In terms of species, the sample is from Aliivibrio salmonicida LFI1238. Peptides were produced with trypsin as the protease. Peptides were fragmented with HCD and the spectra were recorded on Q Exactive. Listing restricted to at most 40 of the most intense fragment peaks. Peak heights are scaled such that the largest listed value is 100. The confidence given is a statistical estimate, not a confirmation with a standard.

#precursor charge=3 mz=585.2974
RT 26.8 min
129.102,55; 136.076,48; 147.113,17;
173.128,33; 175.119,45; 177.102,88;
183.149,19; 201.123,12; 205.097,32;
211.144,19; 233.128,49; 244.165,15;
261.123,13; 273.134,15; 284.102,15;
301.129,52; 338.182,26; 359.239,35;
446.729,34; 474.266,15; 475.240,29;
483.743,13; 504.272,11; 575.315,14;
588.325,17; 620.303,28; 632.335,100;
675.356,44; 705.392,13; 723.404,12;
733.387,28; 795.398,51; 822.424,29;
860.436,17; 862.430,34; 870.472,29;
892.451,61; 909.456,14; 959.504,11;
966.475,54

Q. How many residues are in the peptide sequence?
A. 16 residues in total.

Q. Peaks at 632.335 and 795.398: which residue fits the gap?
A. The spacing comes out at 163.063. That corresponds to tyrosine (Y), residue mass 163.063.

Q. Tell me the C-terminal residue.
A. R, that is, arginine.

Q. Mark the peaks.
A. 175.119 y1, 359.239 y3, 474.266 y4, 575.315 y5, 632.335 y6, 795.398 y7, 892.451 y8, 446.729 y8++, 620.303 b6, 733.387 b7, 862.430 b8, 705.392 a7, 233.128 int. PY-CO, 261.123 int. PY, 136.076 Imm-Y

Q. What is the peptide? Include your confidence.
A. KTFEGGIEPYGTDALR
Estimated confidence: 99%
Other contenders: n/a